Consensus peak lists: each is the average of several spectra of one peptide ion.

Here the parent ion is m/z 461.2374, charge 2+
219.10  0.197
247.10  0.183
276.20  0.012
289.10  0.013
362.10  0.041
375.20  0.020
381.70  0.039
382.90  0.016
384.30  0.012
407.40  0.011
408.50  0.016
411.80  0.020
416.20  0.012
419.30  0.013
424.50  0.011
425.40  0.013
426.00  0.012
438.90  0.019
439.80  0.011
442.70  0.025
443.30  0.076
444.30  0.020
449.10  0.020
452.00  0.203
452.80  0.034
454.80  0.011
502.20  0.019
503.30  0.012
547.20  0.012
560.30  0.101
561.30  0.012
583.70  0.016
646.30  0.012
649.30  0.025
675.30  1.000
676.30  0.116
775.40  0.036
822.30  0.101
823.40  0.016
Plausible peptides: {"VFDGQVEK": "99%"}
PTMs: none
Molecular formula: C41H64N10O14
Calculated monoisotopic mass: 920.4603 Da
Intensity explained: 80%
Source protein: Threonine dehydratase, mitochondrial (SPBC1677.03c, O94634)
Position in protein: 566-573
Order not fixed by the main ion series: G4-E7
Marked peaks:
ion	m/z
y5	560.30
y6	675.30
y7	822.30
y7(2+)	411.80
b2	247.10
b3	362.10
b7	775.40
a2	219.10
p-H2O(2+)	452.00
y5 13C	561.30
y6 13C	676.30
y7 13C	823.40

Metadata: Sample: Schizosaccharomyces pombe. The fragmentation method was CID. MS2 resolution: low (0.5 m/z tolerance).